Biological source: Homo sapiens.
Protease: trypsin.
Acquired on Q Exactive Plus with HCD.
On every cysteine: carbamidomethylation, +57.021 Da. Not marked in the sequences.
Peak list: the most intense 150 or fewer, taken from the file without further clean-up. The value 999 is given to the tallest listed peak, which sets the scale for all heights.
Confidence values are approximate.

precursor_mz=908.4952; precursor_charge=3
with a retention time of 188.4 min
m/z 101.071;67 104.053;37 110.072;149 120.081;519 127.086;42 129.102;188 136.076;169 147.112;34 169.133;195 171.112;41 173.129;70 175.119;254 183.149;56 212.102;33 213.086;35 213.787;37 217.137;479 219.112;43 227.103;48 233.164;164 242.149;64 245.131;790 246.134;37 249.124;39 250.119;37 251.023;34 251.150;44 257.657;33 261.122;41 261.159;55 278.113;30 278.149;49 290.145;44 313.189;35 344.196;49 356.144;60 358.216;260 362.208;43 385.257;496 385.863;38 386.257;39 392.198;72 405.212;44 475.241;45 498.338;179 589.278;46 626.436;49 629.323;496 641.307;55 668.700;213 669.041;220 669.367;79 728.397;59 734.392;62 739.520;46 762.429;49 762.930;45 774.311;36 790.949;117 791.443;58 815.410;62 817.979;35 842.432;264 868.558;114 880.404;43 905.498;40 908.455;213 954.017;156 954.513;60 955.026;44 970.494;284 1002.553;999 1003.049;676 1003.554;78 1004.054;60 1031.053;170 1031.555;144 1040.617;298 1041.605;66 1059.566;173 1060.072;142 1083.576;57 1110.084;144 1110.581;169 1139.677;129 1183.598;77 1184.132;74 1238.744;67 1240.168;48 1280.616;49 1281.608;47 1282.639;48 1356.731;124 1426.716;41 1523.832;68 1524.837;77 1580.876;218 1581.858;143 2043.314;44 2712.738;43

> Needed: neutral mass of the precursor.
Multiplying (m/z − 1.00728) by 3 gives a neutral mass of 2722.464 Da.

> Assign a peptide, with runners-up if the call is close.
IMLFTGGPPTQGPGMVVGDELKIPIR (confident)

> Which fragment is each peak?
* 101.071 = immonium Q
* 104.053 = immonium M
* 120.081 = immonium F
* 175.119 = y1
* 212.102 = internal GGP
* 217.137 = a2
* 233.164 = internal LF-CO
* 245.131 = b2
* 246.134 = b2 13C
* 249.124 = internal FT
* 261.159 = internal LF
* 344.196 = internal LFT-H2O
* 358.216 = b3
* 362.208 = internal LFT
* 385.257 = y3
* 386.257 = y3 13C
* 392.198 = internal MLF
* 498.338 = y4
* 626.436 = y5
* 739.520 = y6
* 762.429 = y14++
* 762.930 = y14++ 13C
* 790.949 = y15++
* 791.443 = y15++ 13C
* 868.558 = y7
* 905.498 = y17++
* 954.017 = y18++
* 954.513 = y18++ 13C
* 1002.553 = y19++
* 1003.049 = y19++ 13C
* 1003.554 = y19++ 13C2
* 1004.054 = y19++ 13C3
* 1031.053 = y20++
* 1031.555 = y20++ 13C
* 1040.617 = y9
* 1059.566 = y21++
* 1060.072 = y21++ 13C
* 1110.084 = y22++
* 1110.581 = y22++ 13C
* 1139.677 = y10
* 1183.598 = b12-NH3
* 1238.744 = y11
* 1240.168 = y24++
* 1280.616 = b13-NH3
* 1523.832 = y14
* 1524.837 = y14 13C
* 1580.876 = y15

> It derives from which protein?
Protein transport protein Sec23B (SEC23B, Q15437), residues 288 to 313.

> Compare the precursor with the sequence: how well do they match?
Using the theoretical m/z of 908.4923, one obtains an error of +3.2 ppm.

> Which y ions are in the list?
y1, y3, y4, y5, y6, y7, y9, y10, y11, y14, y15, y17, y18, y19, y20, y21, y22 and y24.